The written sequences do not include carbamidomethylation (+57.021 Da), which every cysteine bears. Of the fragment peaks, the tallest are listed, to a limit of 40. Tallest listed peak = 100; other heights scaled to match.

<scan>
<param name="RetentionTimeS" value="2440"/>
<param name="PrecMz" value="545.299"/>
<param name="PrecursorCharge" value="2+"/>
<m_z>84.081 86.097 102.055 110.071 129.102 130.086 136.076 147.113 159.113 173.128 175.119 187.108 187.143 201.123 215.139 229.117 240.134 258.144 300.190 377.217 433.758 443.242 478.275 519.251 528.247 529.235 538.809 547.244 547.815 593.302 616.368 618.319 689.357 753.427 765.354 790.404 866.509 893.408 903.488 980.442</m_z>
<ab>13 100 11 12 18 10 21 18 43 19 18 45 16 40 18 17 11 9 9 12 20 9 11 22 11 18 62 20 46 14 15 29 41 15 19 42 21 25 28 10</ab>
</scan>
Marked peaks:
175.12 y1+ +R
519.25 y4+ +TEN
618.32 y5+ +V
689.36 y6+ +A
790.40 y7+ +T
903.49 y8+ +L
187.11 b2+ +SV
300.19 b3+ +L
443.24 y8-H2O++
159.11 a2+
173.13 internal VT-CO
187.14 internal LT-CO
201.12 internal VT
215.14 internal LT
86.10 L/I immonium
102.06 E immonium
Peptide call: SVLTAVTENR (very strong)
PTMs: none
Formula: C45H80N14O17
Monoisotopic mass: 1088.5826 Da
Share of listed intensity explained: 52%
Source protein: Probable branched-chain-amino-acid aminotransferase (ilvE, P54691)
Precursor neutral mass: 1088.583 Da
Order not fixed by the main ion series: S1-V2, T7-N9

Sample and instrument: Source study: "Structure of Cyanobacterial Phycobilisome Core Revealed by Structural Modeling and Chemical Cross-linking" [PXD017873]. The sample is from Synechocystis sp. PCC 6803 substr. GT-S. Experimental condition: treatment: BS3 chemical cross-linking. Enzyme: trypsin. Note that the instrument was Q Exactive HF.